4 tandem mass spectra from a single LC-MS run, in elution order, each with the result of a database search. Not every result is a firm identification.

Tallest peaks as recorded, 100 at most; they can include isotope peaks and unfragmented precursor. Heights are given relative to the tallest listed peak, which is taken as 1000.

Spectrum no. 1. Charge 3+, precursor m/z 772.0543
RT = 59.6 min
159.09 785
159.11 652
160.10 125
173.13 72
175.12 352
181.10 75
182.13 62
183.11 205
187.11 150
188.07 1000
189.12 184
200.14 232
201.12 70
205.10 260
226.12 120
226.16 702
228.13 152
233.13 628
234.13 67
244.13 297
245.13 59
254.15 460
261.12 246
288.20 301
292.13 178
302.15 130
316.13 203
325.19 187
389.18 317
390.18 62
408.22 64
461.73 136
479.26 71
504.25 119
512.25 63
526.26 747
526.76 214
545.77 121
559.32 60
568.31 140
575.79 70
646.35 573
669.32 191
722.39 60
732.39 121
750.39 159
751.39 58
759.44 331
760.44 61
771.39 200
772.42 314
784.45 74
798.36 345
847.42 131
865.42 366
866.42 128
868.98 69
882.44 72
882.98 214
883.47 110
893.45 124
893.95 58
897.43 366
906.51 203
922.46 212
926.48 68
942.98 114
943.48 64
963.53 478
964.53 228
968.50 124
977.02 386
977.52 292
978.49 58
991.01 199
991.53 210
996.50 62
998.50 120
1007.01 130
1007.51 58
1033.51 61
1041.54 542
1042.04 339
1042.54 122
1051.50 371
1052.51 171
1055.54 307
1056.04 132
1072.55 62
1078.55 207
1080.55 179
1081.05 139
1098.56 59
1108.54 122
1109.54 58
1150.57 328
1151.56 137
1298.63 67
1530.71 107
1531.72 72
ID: EAFRVFDKDQN(deam)GFISAAELR - strong, 90%
Modifications: deamidation on N11
Molecular formula: C103H156N28O33
Mass error: +0.9 ppm
Matched intensity: 23%
Bonds covered: 12 of 19
Precursor neutral mass: 2313.141 Da
Order not fixed by the main ion series: E1-R4, V5-F6, K8-D9, A16-E18
Assigned peaks: [(175.12, "y1"), (288.20, "y2"), (504.25, "b4"), (545.77, "b9-H2O^2"), (559.32, "y5"), (646.35, "y6"), (732.39, "b6-H2O"), (750.39, "b6"), (751.39, "b6 iso1"), (759.44, "y7"), (760.44, "y7 iso1"), (847.42, "b7-H2O"), (865.42, "b7"), (866.42, "b7 iso1"), (897.43, "y16-NH3^2"), (906.51, "y8"), (963.53, "y9"), (964.53, "y9 iso1"), (1078.55, "y10"), (1080.55, "a9"), (1108.54, "b9"), (1109.54, "b9 iso1")]

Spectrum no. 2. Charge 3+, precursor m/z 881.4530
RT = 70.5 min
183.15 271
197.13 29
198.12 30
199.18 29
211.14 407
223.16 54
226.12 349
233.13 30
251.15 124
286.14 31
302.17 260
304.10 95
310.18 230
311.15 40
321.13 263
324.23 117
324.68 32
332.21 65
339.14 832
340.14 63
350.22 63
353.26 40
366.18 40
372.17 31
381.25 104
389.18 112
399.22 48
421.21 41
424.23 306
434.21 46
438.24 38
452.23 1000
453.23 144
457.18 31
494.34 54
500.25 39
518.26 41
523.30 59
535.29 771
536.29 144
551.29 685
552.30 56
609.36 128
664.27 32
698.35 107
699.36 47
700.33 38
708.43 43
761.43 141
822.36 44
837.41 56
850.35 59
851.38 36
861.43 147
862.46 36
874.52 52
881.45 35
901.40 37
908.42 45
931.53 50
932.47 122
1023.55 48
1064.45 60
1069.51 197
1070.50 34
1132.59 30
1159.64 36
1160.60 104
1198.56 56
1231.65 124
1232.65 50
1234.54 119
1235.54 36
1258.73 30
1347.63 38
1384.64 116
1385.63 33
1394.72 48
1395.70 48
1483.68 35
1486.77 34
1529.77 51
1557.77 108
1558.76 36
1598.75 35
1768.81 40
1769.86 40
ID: (cam)-GSHLVPLIGIDVWEHAYYPQYK - weak, 60%; or GSH(cam)LVPLIGIDVWEHAYYPQYK - very weak, 15%
Precursor neutral mass: 2641.337 Da
Assigned peaks (best match): [(183.15, "PL-CO internal"), (197.13, "VP internal"), (198.12, "PQ-CO internal"), (211.14, "PL internal"), (223.16, "HL-CO internal"), (226.12, "PQ internal"), (251.15, "HL internal"), (286.14, "GID internal"), (310.18, "y2"), (311.15, "a3"), (321.13, "b3-H2O"), (324.23, "PLI internal"), (324.68, "b6^2"), (339.14, "b3"), (340.14, "b3 iso1"), (350.22, "HLV internal"), (372.17, "HAY internal"), (381.25, "PLIG internal"), (389.18, "YPQ internal"), (421.21, "y3-NH3"), (424.23, "a4"), (434.21, "b4-H2O"), (438.24, "y3"), (452.23, "b4"), (453.23, "b4 iso1"), (494.34, "PLIGI internal"), (518.26, "y4-NH3"), (523.30, "a5"), (535.29, "y4"), (536.29, "y4 iso1"), (551.29, "b5"), (552.30, "b5 iso1"), (609.36, "PLIGID internal"), (698.35, "y5"), (699.36, "y5 iso1"), (761.43, "b7"), (861.43, "y6"), (874.52, "b8"), (881.45, "precursor^3"), (931.53, "b9"), (932.47, "y7"), (1069.51, "y8"), (1070.50, "y8 iso1"), (1159.64, "b11"), (1198.56, "y9"), (1258.73, "b12"), (1384.64, "y10"), (1483.68, "y11"), (1598.75, "y12"), (1768.81, "y14")]

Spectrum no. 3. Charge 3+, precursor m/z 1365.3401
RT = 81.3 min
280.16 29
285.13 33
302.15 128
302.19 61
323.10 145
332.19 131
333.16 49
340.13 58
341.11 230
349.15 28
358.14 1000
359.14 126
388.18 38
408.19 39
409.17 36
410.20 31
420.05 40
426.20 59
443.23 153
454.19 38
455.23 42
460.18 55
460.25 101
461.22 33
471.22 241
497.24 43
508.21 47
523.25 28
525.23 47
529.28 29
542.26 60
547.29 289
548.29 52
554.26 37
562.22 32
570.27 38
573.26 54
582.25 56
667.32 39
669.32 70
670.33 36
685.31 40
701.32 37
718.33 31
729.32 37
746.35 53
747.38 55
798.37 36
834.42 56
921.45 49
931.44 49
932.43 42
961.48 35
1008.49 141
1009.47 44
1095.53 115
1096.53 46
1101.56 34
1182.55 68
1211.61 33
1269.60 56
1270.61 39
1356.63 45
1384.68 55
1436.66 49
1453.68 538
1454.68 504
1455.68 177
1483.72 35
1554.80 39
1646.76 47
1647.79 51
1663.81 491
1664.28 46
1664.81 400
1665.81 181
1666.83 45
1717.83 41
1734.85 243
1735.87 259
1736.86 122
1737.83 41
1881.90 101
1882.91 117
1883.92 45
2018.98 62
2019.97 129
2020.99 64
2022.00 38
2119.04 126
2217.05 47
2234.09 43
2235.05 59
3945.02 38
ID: DNQIAGFQGISSNVLNSIDVHFAPLPSSSSSSSSLSQANK with an M+3 precursor - strong, 95%
Modifications: none
Molecular formula: C174H276N50O64
Matched intensity: 75%
Bonds covered: 20 of 39
Precursor neutral mass: 4092.998 Da (M+3 peak)
Order not fixed by the main ion series: D1-Q3, G6-F7, Q8-G9, I10-V20, P24-L25, S33-L35, A38-K40
Assigned peaks: [(285.13, "HF internal"), (332.19, "y3"), (333.16, "GFQ internal"), (340.13, "b3-H2O"), (341.11, "b3-NH3"), (358.14, "b3"), (359.14, "b3 iso1"), (388.18, "SSNV internal"), (443.23, "y4-NH3"), (454.19, "b4-NH3"), (460.25, "y4"), (471.22, "b4"), (525.23, "b5-NH3"), (529.28, "y5-H2O"), (542.26, "b5"), (547.29, "y5"), (548.29, "y5 iso1"), (582.25, "b6-NH3"), (718.33, "y15-H2O^2"), (729.32, "b7-NH3"), (746.35, "b7"), (834.42, "y8"), (921.45, "y9"), (931.44, "b9"), (1008.49, "y10"), (1095.53, "y11"), (1096.53, "y11 iso1"), (1182.55, "y12"), (1269.60, "y13"), (1270.61, "y13 iso1"), (1356.63, "y14"), (1436.66, "y15-NH3"), (1453.68, "y15"), (1454.68, "y15 iso1"), (1455.68, "y15 iso2"), (1646.76, "y17-NH3"), (1663.81, "y17"), (1664.28, "b33-NH3^2"), (1664.81, "y17 iso1"), (1665.81, "y17 iso2"), (1717.83, "y18-NH3"), (1734.85, "y18"), (1735.87, "y18 iso1"), (1736.86, "y18 iso2"), (1737.83, "y34-H2O^2"), (1881.90, "y19"), (1882.91, "y19 iso1"), (1883.92, "y19 iso2"), (2018.98, "y20")]

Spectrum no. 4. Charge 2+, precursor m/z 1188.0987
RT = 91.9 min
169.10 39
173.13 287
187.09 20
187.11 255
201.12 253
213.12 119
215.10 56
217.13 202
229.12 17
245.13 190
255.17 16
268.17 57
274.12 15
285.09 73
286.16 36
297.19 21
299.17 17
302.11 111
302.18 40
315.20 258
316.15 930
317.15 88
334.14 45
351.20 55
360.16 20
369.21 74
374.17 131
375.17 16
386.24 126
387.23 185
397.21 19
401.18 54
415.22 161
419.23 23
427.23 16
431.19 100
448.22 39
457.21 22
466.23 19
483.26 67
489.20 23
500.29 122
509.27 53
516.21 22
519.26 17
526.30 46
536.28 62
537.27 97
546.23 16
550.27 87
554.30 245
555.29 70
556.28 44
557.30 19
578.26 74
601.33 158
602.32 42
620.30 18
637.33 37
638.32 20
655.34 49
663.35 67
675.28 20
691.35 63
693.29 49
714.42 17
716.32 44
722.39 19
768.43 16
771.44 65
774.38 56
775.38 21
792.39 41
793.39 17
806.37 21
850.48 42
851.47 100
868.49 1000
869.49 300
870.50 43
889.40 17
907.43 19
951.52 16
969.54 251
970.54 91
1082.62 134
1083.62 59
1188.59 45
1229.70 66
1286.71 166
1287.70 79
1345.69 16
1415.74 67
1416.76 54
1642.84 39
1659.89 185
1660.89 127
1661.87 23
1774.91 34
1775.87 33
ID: SLDVWDPFEGFLTPGLTNAPAK - very strong, 99%
Modifications: none
Molecular formula: C111H163N25O33
Mass error: -0.7 ppm
Matched intensity: 81%
Bonds covered: 17 of 21
Precursor neutral mass: 2374.183 Da
Order not fixed by the main ion series: S1-L2, P7-F8, P20-K22
Assigned peaks: [(169.10, "AP internal"), (173.13, "a2"), (187.11, "DV-CO internal"), (201.12, "b2"), (215.10, "DV internal"), (217.13, "PF-CO internal"), (229.12, "LD internal"), (245.13, "PF internal"), (268.17, "PGL internal"), (274.12, "WD-CO internal"), (286.16, "VW internal"), (297.19, "y3-H2O"), (302.11, "WD internal"), (315.20, "y3"), (316.15, "b3"), (317.15, "b3 iso1"), (334.14, "FEG internal"), (360.16, "DPF internal"), (369.21, "y4-NH3"), (374.17, "PFE internal"), (386.24, "y4"), (387.23, "a4"), (397.21, "b4-H2O"), (401.18, "DVW internal"), (415.22, "b4"), (419.23, "GFLT internal"), (431.19, "PFEG internal"), (483.26, "y5-NH3"), (489.20, "DPFE internal"), (500.29, "y5"), (516.21, "DVWD internal"), (554.30, "PGLTNA internal"), (578.26, "PFEGF internal"), (601.33, "y6"), (691.35, "PFEGFL internal"), (714.42, "y7"), (716.32, "b6"), (771.44, "y8"), (850.48, "y9-H2O"), (851.47, "y9-NH3"), (868.49, "y9"), (869.49, "y9 iso1"), (870.50, "y9 iso2"), (951.52, "y10-H2O"), (969.54, "y10"), (970.54, "y10 iso1"), (1082.62, "y11"), (1083.62, "y11 iso1"), (1229.70, "y12"), (1286.71, "y13"), (1415.74, "y14"), (1416.76, "y14 iso1"), (1642.84, "y16-NH3"), (1659.89, "y16"), (1660.89, "y16 iso1"), (1774.91, "y17")]

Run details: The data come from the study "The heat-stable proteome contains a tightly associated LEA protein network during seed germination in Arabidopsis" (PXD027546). Sample origin: Arabidopsis thaliana. Experimental condition: strain: Col-0; genotype: wild type; extract: heat-stable protein fraction. The peptides come from proteins digested with trypsin. Instrument: Q Exactive HF (fragmentation by HCD).